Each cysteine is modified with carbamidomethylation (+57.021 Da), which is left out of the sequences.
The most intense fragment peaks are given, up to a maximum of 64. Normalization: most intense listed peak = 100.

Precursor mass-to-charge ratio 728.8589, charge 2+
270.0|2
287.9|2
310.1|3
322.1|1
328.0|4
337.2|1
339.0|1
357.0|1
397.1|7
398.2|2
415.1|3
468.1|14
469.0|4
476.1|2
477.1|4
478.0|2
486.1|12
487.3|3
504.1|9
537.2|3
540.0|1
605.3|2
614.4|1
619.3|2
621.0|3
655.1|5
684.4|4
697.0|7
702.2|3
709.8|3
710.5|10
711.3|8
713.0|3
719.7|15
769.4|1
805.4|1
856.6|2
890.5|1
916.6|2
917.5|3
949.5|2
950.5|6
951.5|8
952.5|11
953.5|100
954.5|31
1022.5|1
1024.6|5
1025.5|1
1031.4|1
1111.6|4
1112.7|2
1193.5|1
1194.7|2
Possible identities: {"ESESAPGDFSLSVK[+4.0251]": "99%"}
Modifications: a SILAC label on K14; Cleavages seen: 7 of 13; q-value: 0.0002; Source protein: Growth factor receptor-bound protein 2 (GRB2, P62993); Residues: 87-100; Protein's organism: Homo sapiens; Residues whose order the peaks leave open: E1-S2, G7-D8, F9-L11, S12-K14
Peaks accounted for: 337.2 is y3 +SVK[+4.0251] | 684.4 is y6 +FSL | 856.6 is y8 +GD | 953.5 is y9 +P | 1024.6 is y10 +A | 1111.6 is y11 +S | 621.0 is y12^2 +E | 504.1 is b5 | 468.1 is y9-H2O^2 | 328.0 is b3-H2O | 415.1 is b4-H2O | 486.1 is b5-H2O | 476.1 is a5 | 719.7 is parent-H2O^2 | 487.3 is b5-H2O M+1 | 954.5 is y9 M+1 | 1025.5 is y10 M+1 | 1112.7 is y11 M+1

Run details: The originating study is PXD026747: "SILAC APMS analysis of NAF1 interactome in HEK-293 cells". The origin of the sample is Homo sapiens. Sample details: strain: Flp-In T-REx 293; material: cells; time: 3 h induction. Peptides were produced with trypsin as the protease. Mass spectrometer: LTQ Orbitrap Elite. The fragment scans are low resolution (about ±0.5 m/z).